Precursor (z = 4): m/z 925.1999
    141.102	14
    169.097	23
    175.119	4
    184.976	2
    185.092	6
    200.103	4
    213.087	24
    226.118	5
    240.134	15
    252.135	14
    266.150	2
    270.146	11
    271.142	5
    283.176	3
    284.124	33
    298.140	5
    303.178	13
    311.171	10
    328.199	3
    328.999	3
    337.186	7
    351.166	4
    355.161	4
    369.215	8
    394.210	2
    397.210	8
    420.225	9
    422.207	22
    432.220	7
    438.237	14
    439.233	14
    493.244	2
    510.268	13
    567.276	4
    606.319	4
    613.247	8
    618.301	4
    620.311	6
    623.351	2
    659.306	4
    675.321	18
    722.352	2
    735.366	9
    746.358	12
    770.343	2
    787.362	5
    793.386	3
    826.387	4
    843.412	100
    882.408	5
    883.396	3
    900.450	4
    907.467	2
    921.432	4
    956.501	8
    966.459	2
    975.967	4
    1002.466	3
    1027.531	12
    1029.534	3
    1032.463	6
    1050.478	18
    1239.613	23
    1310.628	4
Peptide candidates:
1) PAPATPAEGEEPSTSGTQQLPAAAQAPDALPAGWEQR (confidence 0.99)
Mods: none | Chemical formula: C159H245N45O57 | Theoretical neutral mass: 3696.7656 Da | Protein: NEDD4-like E3 ubiquitin-protein ligase WWP2 (WWP2, O00308) | Precursor neutral mass: 3696.770 Da | Residues whose order the peaks leave open: P1-A2, P6-A7, G9-E10, P12-A26, P27-D28
Assignments:
| m/z | ion |
|---|---|
| 175.119 | y1 +R |
| 303.178 | y2 +Q |
| 432.220 | y3 +E |
| 618.301 | y4 +W |
| 675.321 | y5 +G |
| 746.358 | y6 +A |
| 843.412 | y7 +P |
| 422.207 | y7(2+) |
| 956.501 | y8 +L |
| 1027.531 | y9 +A |
| 1239.613 | y11 +PD |
| 620.311 | y11(2+) |
| 169.097 | b2 +PA |
| 266.150 | b3 +P |
| 337.186 | b4 +A |
| 438.237 | b5 +T |
| 606.319 | b7 +PA |
| 735.366 | b8 +E |
| 921.432 | b10 +GE |
| 1050.478 | b11 +E |
| 826.387 | y7-17 |
| 420.225 | b5-18 |
| 1032.463 | b11-18 |
| 141.102 | a2 |
| 185.092 | internal PS |
| 200.103 | internal AQ |
| 213.087 | internal PD |
| 226.118 | internal PAG |
| 240.134 | internal APA |
| 252.135 | internal PAT-18 |
| 270.146 | internal PAT |
| 271.142 | internal AAQ |
| 284.124 | internal APD |
| 298.140 | internal PAE |
| 311.171 | internal PAAA |
| 355.161 | internal PAEG |
| 397.210 | internal PDAL |
| 439.233 | internal PAAAQ |
| 510.268 | internal PAAAQA |
| 567.276 | internal PATPAE |
| 613.247 | internal PAEGEE |

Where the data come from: Species: Homo sapiens. Fragmentation was done with HCD.